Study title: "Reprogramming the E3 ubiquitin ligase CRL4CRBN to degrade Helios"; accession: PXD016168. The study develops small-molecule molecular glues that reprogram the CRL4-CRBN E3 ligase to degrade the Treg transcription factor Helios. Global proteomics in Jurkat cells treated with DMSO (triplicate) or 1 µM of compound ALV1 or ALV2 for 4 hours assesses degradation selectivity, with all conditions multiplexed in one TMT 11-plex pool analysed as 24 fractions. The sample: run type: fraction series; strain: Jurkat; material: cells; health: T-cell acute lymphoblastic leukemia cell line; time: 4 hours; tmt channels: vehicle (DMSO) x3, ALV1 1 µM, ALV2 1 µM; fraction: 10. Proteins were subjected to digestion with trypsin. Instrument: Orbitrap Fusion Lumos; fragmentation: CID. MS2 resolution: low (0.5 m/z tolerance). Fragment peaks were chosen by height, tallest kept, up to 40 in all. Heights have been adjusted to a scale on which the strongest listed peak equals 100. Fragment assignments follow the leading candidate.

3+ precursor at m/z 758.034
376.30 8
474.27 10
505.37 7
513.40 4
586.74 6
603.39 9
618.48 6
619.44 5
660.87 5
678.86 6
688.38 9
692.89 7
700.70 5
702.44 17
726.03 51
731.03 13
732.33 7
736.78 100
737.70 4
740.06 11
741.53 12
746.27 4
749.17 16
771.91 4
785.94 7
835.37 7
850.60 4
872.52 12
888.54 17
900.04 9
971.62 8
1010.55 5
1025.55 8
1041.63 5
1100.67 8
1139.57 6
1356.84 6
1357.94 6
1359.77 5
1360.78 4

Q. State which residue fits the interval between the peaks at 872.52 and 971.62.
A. The gap comes to 99.10. The residue that fits is valine (V), residue mass 99.07.

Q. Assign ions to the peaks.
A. y4 474.27, y5 603.39, y6 702.44, y7 888.54, y8 1025.55, y8++ 513.40, y9++ 586.74, y14++ 850.60, b4 688.38, b6 872.52, b7 971.62, b8 1100.67, b10++ 692.89, b11++ 785.94, b13++ 900.04, y12-NH3++ 749.17, b5-H2O 741.53

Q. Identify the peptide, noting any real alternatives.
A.
* (+229.16)-EVDDALVEM(+15.99)HWVEGQNR [firm]

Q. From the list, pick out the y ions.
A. y4, y5, y6, y7, y8, y9 and y14.

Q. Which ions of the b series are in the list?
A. b4, b6, b7, b8, b10, b11 and b13.

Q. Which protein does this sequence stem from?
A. RNA N(6)-adenosine-methyltransferase METTL16 (METTL16, Q86W50), residues 525 to 541.

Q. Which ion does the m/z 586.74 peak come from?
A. The signal at m/z 586.74 corresponds to y9++, namely the last 9 residues (MHWVEGQNR), charge 2+.